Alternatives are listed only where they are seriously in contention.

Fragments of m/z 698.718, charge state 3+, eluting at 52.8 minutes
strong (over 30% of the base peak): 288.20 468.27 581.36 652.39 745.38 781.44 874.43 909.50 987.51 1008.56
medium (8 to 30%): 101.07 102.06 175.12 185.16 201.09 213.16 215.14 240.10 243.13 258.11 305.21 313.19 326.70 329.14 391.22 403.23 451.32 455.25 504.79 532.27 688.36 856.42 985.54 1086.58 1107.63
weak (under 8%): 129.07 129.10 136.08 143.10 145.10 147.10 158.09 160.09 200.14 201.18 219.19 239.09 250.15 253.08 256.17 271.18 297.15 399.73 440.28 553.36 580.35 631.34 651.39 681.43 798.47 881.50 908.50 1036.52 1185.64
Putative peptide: [iTRAQ8plex]-YIAEQVVLEGGVEDLR [99%]
Modified residues: an iTRAQ 8-plex tag on the N-terminus
Calculated monoisotopic mass: 2093.1311 Da
Matched intensity: 79%
From protein: Vitellogenin domain-containing protein (C7M84_007465, A0A423TC99)
Measured neutral mass: 2093.132 Da
Annotation: y1 (175.12), y2 (288.20), y3 (403.23), y4 (532.27), y5 (631.34), y6 (688.36), y7 (745.38), y8 (874.43), y9 (987.51), y10 (1086.58), y11 (1185.64), b1 (468.27), b2 (581.36), b3 (652.39), b4 (781.44), b5 (909.50), b6 (1008.56), b7 (1107.63), y1-NH3 (158.09), y2-NH3 (271.18), y8-H2O (856.42), a1 (440.28), a2 (553.36), a5 (881.50), internal VL-CO (185.16), internal AE (201.09), internal VL (213.16), internal LE-CO (215.14), internal EQ-H2O (240.10), internal LE (243.13), internal EQ (258.11), internal AEQ (329.14), Q immonium (101.07), E immonium (102.06), Y immonium (136.08)

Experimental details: This sample is of Penaeus vannamei origin. Digest: trypsin. Instrument = Q Exactive HF.